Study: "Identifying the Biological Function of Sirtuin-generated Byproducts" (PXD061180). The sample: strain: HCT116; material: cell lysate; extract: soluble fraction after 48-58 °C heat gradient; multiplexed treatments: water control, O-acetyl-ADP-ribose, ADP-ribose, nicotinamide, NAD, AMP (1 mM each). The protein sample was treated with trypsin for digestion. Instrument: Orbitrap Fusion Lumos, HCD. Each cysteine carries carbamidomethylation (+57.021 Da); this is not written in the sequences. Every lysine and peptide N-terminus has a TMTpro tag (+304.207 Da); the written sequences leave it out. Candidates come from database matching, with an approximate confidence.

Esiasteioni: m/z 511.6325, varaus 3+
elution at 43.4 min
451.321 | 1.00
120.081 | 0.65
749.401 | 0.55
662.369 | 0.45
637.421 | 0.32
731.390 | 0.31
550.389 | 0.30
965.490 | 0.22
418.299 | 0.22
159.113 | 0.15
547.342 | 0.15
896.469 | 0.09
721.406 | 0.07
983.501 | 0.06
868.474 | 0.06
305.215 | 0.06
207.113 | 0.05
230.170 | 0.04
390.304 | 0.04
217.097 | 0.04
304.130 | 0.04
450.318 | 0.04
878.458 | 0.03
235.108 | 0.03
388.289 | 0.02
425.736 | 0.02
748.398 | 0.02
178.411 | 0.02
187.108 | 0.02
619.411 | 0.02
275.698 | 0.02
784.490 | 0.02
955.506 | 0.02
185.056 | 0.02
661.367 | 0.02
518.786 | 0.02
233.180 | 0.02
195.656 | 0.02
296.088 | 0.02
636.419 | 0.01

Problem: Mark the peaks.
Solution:
mz,ion
451.321,y1
550.389,y2
275.698,y2++
637.421,y3
784.490,y4
418.299,b1
547.342,b2
662.369,b3
749.401,b4
896.469,b5
983.501,b6
619.411,y3-H2O
731.390,b4-H2O
878.458,b5-H2O
965.490,b6-H2O
390.304,a1
721.406,a4
868.474,a5
955.506,a6
159.113,SV-CO internal
187.108,SV internal
207.113,SF-CO internal
217.097,SF-H2O internal
235.108,SF internal
120.081,immonium F
305.215,intact tag

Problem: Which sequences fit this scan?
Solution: {"IEDSFSVK": 0.99}

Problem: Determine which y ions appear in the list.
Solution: y1, y2, y3 and y4.

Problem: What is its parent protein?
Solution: Antithrombin-III (SERPINC1, P41361, Bos taurus), residues 358 to 365.

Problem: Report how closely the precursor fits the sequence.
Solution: The calculated m/z equals 511.6320; accordingly, the error equals +0.9 ppm.

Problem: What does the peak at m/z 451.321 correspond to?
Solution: m/z 451.321 is y1: the last residue (K), charge 1+.